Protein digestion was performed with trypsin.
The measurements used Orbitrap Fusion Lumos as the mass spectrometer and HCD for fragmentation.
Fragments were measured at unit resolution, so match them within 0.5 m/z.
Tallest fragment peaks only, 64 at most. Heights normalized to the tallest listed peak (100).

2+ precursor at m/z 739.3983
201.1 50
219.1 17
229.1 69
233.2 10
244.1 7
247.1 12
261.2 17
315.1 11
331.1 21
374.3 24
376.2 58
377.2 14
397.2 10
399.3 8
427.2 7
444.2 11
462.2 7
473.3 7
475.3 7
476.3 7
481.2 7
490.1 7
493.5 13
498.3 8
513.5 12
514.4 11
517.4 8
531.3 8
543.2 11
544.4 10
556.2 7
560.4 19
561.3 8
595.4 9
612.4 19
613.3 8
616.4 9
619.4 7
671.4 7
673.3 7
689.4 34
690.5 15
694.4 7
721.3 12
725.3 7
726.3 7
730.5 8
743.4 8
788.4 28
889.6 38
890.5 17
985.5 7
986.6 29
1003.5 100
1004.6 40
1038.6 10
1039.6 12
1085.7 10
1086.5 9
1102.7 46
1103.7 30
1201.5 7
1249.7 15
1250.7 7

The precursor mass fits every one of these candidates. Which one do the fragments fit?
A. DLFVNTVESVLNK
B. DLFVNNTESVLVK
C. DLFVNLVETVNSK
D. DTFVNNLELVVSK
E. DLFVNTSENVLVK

A fits best.

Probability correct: 0.99
Peak identities:
- 261.2: y2 +NK
- 374.3: y3 +L
- 473.3: y4 +V
- 560.4: y5 +S
- 689.4: y6 +E
- 788.4: y7 +V
- 889.6: y8 +T
- 1003.5: y9 +N
- 1102.7: y10 +V
- 1249.7: y11 +F
- 229.1: b2 +DL
- 376.2: b3 +F
- 475.3: b4 +V
- 244.1: y2-NH3
- 671.4: y6-H2O
- 985.5: y9-H2O
- 986.6: y9-NH3
- 493.5: y9-H2O++
- 1085.7: y10-NH3
- 616.4: y11-H2O++
- 673.3: b6-NH3
- 201.1: a2
- 730.5: p-H2O++
- 377.2: b3 M+1
- 890.5: y8 M+1
- 1004.6: y9 M+1
- 1103.7: y10 M+1
- 1250.7: y11 M+1